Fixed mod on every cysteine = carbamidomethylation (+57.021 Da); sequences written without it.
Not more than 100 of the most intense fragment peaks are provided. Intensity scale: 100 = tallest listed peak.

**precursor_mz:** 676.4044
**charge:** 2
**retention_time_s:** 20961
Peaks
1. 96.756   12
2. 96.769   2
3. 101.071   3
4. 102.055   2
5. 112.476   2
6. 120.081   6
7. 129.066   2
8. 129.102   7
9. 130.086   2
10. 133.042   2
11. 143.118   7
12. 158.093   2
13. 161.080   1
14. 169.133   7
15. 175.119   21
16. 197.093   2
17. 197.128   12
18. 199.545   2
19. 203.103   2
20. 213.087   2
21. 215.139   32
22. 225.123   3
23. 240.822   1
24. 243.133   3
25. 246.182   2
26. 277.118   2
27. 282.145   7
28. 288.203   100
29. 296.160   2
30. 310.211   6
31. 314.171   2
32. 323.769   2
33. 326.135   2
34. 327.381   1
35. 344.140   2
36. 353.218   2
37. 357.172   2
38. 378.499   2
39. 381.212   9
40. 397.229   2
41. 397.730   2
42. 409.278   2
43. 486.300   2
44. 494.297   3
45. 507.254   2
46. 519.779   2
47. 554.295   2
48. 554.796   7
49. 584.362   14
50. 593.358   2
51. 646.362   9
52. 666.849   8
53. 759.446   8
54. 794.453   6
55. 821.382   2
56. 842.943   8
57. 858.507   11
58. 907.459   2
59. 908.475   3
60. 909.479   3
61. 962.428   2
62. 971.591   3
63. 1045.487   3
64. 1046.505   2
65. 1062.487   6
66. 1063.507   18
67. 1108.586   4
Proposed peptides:
1) [Acetyl]-AAPVLVLSQGAKR - 99%
PTMs: acetylation on the N-terminus | Monoisotopic mass: 1350.7983 Da | Mass error: -3.0 ppm | Intensity explained: 25% | Precursor neutral mass: 1350.794 Da | Residues the ladder does not order: A1-A2, S8-K12
Peak labels:
| m/z | ion |
|---|---|
| 101.07 | Imm-Q |
| 158.09 | y1-NH3 |
| 175.12 | y1 |
| 282.15 | b3 |
| 310.21 | internal PVL |
| 353.22 | a4 |
| 381.21 | b4 |
| 409.28 | internal PVLV |
| 486.30 | y9²⁺ |
| 494.30 | b5 |
| 584.36 | y11²⁺ |
| 593.36 | b6 |
| 646.36 | y6 |
| 759.45 | y7 |
| 858.51 | y8 |
| 971.59 | y9 |

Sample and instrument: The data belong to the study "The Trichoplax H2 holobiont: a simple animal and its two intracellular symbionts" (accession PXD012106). The sample comes from Trichoplax sp. H2. Conditions of this sample: material: whole animals. Protease: trypsin. The instrument in this experiment was Q Exactive; ions were fragmented by HCD.